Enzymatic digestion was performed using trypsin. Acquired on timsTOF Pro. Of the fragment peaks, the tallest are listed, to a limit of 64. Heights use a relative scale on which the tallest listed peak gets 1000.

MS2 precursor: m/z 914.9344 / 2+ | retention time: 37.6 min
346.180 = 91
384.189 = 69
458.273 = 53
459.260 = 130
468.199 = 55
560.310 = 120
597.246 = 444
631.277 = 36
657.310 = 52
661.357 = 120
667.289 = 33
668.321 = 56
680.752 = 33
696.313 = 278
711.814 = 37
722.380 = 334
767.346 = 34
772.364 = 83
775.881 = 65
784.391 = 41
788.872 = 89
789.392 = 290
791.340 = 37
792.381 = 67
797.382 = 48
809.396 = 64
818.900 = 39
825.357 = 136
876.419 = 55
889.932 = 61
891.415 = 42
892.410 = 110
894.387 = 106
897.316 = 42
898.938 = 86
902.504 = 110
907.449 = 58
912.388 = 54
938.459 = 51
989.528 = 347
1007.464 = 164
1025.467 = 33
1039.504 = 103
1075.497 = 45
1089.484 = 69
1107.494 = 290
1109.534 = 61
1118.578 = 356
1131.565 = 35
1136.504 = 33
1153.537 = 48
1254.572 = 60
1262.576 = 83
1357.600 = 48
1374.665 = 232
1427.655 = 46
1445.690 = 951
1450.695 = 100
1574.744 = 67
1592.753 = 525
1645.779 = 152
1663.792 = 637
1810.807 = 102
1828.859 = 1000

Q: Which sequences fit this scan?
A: KQDFAEATSEPGLAFAF
Posterior probability: 99%

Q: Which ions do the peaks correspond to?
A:
y3	384.189
b12++	631.277
y7	722.380
b7-H2O	772.364
b8	891.415
y9	938.459
y10	1039.504
b10-H2O	1089.484
b10	1107.494
b13-NH3	1357.600
b13	1374.665
b14-H2O	1427.655
b14	1445.690
b15-H2O	1574.744
b15	1592.753
b16-H2O	1645.779
b16	1663.792
p	1828.859

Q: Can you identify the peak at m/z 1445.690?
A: For m/z 1445.690, the assignment is b14: the first 14 residues (KQDFAEATSEPGLA), charge 1+.

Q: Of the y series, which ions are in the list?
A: y3, y7, y9 and y10.

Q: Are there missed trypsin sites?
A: No cut occurred after K1, so the count is 1.

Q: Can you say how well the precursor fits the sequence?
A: The calculated value is m/z 914.9412, and the resulting error is -7.5 ppm.